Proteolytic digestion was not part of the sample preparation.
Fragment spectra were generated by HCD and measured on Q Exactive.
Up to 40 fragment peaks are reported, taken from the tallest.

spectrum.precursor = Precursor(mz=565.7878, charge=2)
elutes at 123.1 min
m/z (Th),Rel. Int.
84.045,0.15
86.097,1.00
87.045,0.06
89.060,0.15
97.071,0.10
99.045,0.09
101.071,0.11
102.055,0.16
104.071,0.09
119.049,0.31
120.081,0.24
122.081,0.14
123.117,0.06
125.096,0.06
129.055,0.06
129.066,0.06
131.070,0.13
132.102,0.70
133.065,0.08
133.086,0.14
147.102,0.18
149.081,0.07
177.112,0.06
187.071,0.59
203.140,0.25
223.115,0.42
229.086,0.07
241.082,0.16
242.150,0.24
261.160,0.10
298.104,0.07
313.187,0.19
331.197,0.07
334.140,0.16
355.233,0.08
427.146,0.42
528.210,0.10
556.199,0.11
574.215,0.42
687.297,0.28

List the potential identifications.
#1 [Gln->pyro-Glu]-QEGEFLLQAL (secure, 99%)

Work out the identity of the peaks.
ion	m/z
a(1)+	84.05
immonium L/I	86.10
immonium Q	101.07
immonium E	102.06
immonium F	120.08
y(1)+	132.10
int. EG	187.07
y(2)+	203.14
b(2)+	241.08
int. LQ	242.15
int. FL	261.16
b(3)+	298.10
y(3)-H2O+	313.19
y(3)+	331.20
int. GEF	334.14
int. LLQ	355.23
b(4)+	427.15
b(5)-H2O+	556.20
b(5)+	574.22
b(6)+	687.30

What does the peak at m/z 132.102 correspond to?
The ion y(1)+ accounts for m/z 132.102: the last residue (L), charge 1+.

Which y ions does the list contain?
y1, y2 and y3.

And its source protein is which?
Aryl hydrocarbon receptor (AHR, P35869), residues 113 to 122.

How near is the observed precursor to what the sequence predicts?
Expected m/z 565.7900; deviation -4.0 ppm.